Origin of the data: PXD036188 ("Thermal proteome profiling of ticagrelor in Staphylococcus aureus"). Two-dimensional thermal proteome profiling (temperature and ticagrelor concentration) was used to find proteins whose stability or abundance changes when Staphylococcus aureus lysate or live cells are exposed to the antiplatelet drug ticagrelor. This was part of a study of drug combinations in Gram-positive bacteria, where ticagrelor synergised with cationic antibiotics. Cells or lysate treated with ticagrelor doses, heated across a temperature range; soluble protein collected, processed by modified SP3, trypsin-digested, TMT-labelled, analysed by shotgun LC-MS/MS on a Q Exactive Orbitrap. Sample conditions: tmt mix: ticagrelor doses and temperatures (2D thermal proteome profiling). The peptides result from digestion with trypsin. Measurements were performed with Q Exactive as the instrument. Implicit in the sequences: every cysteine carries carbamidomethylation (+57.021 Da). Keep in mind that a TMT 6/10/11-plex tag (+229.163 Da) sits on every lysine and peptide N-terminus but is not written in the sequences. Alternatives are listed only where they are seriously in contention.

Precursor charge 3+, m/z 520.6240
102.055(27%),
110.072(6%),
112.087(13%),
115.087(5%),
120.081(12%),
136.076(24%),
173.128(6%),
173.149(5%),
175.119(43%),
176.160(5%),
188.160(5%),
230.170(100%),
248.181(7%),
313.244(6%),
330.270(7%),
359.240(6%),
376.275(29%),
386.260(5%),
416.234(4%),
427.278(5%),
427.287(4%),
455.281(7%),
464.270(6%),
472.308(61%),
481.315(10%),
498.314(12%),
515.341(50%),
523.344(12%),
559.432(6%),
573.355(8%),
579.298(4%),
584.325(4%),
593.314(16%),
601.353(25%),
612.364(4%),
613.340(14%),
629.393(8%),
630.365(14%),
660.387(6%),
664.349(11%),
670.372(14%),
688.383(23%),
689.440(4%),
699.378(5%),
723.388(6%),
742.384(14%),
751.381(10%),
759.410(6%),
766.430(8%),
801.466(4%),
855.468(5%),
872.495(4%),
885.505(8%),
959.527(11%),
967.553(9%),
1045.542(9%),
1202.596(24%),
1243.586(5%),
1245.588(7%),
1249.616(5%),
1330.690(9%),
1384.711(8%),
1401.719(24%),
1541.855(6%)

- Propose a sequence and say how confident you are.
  {"SFEASYNRK": "98%"}

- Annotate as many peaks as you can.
  y1 (376.275); y6 (967.553); b2 (464.270); b3 (593.314); b4 (664.349); b5 (751.381); y3-NH3 (629.393); a5 (723.388); Imm-E (102.055); Imm-R-NH3 (112.087); Imm-F (120.081); Imm-Y (136.076); intact tag (230.170)

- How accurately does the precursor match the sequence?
  The error is -0.5 ppm, given a calculated m/z of 520.6243.

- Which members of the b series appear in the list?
  b2, b3, b4 and b5.

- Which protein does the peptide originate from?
  FAD-containing oxidoreductase (D7S40_09680, A0A641A6A7), residues 63 to 71; number of other genes with the same peptide: 7.